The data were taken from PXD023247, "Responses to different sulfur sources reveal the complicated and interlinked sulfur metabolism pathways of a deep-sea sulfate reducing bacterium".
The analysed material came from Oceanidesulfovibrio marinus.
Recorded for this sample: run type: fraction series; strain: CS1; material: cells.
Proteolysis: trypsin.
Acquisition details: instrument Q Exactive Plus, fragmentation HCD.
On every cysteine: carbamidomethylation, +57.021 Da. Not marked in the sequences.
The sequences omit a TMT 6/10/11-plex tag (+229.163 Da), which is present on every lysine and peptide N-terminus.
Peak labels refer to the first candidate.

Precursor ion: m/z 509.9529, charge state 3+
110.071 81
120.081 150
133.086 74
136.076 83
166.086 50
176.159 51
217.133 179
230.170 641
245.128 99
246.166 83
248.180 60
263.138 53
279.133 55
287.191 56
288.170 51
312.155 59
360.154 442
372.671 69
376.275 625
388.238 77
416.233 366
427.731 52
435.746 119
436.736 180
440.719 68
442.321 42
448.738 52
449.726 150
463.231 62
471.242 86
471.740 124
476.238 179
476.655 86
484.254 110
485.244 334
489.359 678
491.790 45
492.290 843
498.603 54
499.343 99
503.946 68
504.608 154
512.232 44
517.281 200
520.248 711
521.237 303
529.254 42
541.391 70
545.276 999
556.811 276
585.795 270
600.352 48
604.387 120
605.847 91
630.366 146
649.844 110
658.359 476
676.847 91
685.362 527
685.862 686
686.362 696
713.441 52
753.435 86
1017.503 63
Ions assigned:
376.28: y1
489.36: y2
435.75: y5^2
492.29: y6^2
556.81: y7^2
287.19: b1
416.23: b2
545.28: b3
658.36: b4
388.24: a2
517.28: a3
630.37: a4
503.95: prec-18^3
120.08: imm(F)
230.17: whole tag
Top hit: GEELPFDLK and a sodium ion in place of a proton (+21.982 Da), position not fixed by the fragments [high]
From protein: Fe-S-containing hydro-lyase (DQK91_19505, A0A6P1ZCN0); Measured neutral mass: 1526.837 Da